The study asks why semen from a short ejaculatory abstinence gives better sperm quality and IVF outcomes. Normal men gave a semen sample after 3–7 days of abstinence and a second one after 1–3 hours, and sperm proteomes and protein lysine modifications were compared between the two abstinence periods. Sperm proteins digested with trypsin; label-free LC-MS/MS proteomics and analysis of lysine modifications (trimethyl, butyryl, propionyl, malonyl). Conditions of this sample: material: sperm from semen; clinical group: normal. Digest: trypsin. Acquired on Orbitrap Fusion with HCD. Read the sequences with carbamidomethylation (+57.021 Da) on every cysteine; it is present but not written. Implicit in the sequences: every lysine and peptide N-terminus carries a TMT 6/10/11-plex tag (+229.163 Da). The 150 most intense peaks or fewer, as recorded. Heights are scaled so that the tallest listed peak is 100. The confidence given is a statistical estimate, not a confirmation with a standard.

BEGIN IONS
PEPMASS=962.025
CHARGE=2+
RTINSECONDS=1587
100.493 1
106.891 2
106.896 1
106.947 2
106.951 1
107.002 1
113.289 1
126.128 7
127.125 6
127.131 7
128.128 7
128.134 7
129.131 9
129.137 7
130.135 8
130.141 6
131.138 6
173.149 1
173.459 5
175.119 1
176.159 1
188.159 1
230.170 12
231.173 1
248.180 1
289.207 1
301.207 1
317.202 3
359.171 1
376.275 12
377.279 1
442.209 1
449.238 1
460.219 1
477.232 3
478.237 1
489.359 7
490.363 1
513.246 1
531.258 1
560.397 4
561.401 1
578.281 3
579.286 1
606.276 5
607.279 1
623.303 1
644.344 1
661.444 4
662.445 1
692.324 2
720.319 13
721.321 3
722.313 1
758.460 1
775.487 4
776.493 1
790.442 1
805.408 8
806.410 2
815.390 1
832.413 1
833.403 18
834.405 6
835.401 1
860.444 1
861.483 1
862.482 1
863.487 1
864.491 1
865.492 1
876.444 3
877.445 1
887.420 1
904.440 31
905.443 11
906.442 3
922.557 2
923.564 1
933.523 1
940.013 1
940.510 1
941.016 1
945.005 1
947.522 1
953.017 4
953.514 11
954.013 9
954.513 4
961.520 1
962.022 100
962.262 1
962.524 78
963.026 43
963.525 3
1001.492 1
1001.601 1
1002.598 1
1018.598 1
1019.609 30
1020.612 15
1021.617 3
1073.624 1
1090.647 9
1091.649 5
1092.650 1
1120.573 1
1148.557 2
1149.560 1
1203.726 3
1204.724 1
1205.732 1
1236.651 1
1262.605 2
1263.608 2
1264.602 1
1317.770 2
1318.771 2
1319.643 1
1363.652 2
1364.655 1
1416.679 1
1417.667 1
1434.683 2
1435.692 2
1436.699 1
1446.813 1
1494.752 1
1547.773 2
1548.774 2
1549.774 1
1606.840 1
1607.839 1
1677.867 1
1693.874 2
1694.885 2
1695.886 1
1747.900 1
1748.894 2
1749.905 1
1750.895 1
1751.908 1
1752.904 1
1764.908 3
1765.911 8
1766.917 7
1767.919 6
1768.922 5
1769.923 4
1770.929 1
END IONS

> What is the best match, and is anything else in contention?
SCENLAPFNTALK
P(correct): 99%

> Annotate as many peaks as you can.
* 126.128 = reporter
* 127.125 = reporter
* 127.131 = reporter
* 128.128 = reporter
* 128.134 = reporter
* 129.131 = reporter
* 129.137 = reporter
* 130.135 = reporter
* 130.141 = reporter
* 131.138 = reporter
* 230.170 = intact tag
* 231.173 = intact tag 13C
* 289.207 = a1
* 317.202 = b1
* 359.171 = internal PFN
* 376.275 = y1
* 377.279 = y1 13C
* 449.238 = a2
* 460.219 = internal PFNT
* 477.232 = b2
* 478.237 = b2 13C
* 489.359 = y2
* 490.363 = y2 13C
* 531.258 = internal PFNTA
* 560.397 = y3
* 561.401 = y3 13C
* 578.281 = a3
* 579.286 = a3 13C
* 606.276 = b3
* 607.279 = b3 13C
* 644.344 = internal PFNTAL
* 661.444 = y4
* 662.445 = y4 13C
* 692.324 = a4
* 720.319 = b4
* 721.321 = b4 13C
* 758.460 = y5-NH3
* 775.487 = y5
* 776.493 = y5 13C
* 805.408 = a5
* 806.410 = a5 13C
* 815.390 = b5-H2O
* 833.403 = b5
* 834.405 = b5 13C
* 876.444 = a6
* 877.445 = a6 13C
* 887.420 = b6-NH3
* 904.440 = b6
* 905.443 = b6 13C
* 906.442 = b6 13C2
* 922.557 = y6
* 923.564 = y6 13C
* 953.017 = parent-H2O^2
* 953.514 = parent-NH3^2
* 954.013 = parent-NH3^2 13C
* 954.513 = parent-NH3^2 13C2
* 962.022 = parent^2
* 962.524 = parent^2 13C
* 963.026 = parent^2 13C2
* 963.525 = parent^2 13C3
* 1001.492 = b7
* 1001.601 = y7-H2O
* 1002.598 = y7-H2O 13C
* 1019.609 = y7
* 1020.612 = y7 13C
* 1021.617 = y7 13C2
* 1073.624 = y8-NH3
* 1090.647 = y8
* 1091.649 = y8 13C
* 1092.650 = y8 13C2
* 1120.573 = a8
* 1148.557 = b8
* 1149.560 = b8 13C
* 1203.726 = y9
* 1204.724 = y9 13C
* 1205.732 = y9 13C2
* 1262.605 = b9
* 1263.608 = b9 13C
* 1264.602 = b9 13C2
* 1317.770 = y10
* 1318.771 = y10 13C
* 1363.652 = b10
* 1364.655 = b10 13C
* 1416.679 = b11-H2O
* 1434.683 = b11
* 1435.692 = b11 13C
* 1436.699 = b11 13C2
* 1446.813 = y11
* 1547.773 = b12
* 1548.774 = b12 13C
* 1549.774 = b12 13C2
* 1606.840 = y12
* 1607.839 = y12 13C

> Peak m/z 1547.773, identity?
You are looking at b12 at m/z 1547.773, which corresponds to the first 12 residues (SCENLAPFNTAL), charge 1+.

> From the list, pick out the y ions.
y1, y2, y3, y4, y5, y6, y7, y8, y9, y10, y11 and y12.

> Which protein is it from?
Aminoacyl tRNA synthase complex-interacting multifunctional protein 2 (AIMP2, Q13155), residues 305 to 317.

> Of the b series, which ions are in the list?
b1, b2, b3, b4, b5, b6, b7, b8, b9, b10, b11 and b12.